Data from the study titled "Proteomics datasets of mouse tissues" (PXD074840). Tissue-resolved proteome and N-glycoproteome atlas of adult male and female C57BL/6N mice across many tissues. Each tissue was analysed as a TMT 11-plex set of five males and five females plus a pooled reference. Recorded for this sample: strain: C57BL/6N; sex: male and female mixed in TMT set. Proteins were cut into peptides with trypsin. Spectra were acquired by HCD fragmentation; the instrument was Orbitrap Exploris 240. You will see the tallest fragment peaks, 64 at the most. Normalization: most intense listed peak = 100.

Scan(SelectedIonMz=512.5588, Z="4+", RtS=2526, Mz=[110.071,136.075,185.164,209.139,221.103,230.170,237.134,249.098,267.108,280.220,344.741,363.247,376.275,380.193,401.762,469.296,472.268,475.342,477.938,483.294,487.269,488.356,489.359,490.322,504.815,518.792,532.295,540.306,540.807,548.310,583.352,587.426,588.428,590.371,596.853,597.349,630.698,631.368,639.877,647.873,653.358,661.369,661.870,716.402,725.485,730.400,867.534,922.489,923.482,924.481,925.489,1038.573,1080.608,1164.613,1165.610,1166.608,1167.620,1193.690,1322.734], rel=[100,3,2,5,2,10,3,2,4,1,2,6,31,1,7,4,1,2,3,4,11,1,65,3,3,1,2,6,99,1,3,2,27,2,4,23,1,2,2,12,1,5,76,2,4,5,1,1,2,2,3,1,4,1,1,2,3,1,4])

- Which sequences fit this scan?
    (+229.16)-K(+229.16)TNYDIEHVIK(+229.16) | near certain, 99%

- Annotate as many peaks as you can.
  110.071: H immonium | 540.807: b(5)++ | 661.870: b(7)++ | 489.359: y(2) | 376.275: y(1) | 588.428: y(3) | 597.349: b(6)++ | 487.269: b(8)+++ | 230.170: whole tag | 401.762: b(3)++ | 363.247: y(4)++ | 209.139: internal HV-CO | 730.400: b(8)++ | 1080.608: b(5) | 1322.734: b(7) | 483.294: b(4)++ | 725.485: y(4) | 267.108: internal EH | 237.134: internal HV | 136.075: Y immonium | 249.098: internal EH-H2O | 532.295: b(5)-NH3++ | 344.741: b(2)++ | 587.426: b(1) | 1193.690: b(6) | 653.358: b(7)-NH3++ | 380.193: internal IEH

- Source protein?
  Annexin A6 (Anxa6, P14824), residues 569 to 579.

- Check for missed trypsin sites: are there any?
  Yes: after K1 (1 in all).

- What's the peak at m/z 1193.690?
  That peak, m/z 1193.690, is b(6): the first 6 residues (KTNYDI), charge 1+.

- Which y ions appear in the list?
  y1, y2, y3 and y4.